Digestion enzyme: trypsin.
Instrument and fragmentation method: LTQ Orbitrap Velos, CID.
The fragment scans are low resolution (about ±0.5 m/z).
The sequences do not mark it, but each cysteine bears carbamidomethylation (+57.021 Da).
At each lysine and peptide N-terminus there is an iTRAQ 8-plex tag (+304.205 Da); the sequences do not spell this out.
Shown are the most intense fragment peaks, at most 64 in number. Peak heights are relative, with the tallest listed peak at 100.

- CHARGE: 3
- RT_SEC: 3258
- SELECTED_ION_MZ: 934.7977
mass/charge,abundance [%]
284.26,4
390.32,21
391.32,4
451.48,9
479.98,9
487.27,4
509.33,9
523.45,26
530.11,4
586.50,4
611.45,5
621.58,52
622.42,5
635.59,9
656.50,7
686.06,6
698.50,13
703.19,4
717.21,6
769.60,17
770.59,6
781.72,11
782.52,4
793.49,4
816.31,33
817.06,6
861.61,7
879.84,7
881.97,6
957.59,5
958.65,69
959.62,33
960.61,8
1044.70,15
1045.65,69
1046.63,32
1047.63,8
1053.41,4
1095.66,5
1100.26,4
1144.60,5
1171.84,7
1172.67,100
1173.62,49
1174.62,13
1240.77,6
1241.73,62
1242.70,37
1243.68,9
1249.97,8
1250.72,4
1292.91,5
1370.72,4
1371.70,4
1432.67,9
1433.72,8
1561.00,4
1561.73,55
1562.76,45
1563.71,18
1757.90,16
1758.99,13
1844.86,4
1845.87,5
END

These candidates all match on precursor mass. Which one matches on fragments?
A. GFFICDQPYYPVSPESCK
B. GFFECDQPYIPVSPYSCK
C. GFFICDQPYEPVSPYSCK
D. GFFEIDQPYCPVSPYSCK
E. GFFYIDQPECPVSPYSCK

Candidate C. How many b and y ions does each candidate match? 14 for A, 16 for B, 24 for C, 17 for D and 17 for E.

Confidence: high
Peaks accounted for:
y1 451.48
y5++ 479.98
b2 509.33
y6++ 523.45
y2 611.45
y8++ 621.58
b8++ 635.59
b3 656.50
y9++ 686.06
y3 698.50
b9++ 717.21
b4 769.60
b4 M+1 770.59
b10++ 781.72
y11++ 816.31
y4 861.61
y5 958.65
y5 M+1 959.62
b6 1044.70
y6 1045.65
y6 M+1 1046.63
b15++ 1053.41
b7 1172.67
b7 M+1 1173.62
y8 1241.73
y8 M+1 1242.70
y9 1370.72
y9 M+1 1371.70
b9 1432.67
b9 M+1 1433.72
b10 1561.73
b10 M+1 1562.76
b12 1757.90
b13 1844.86
b13 M+1 1845.87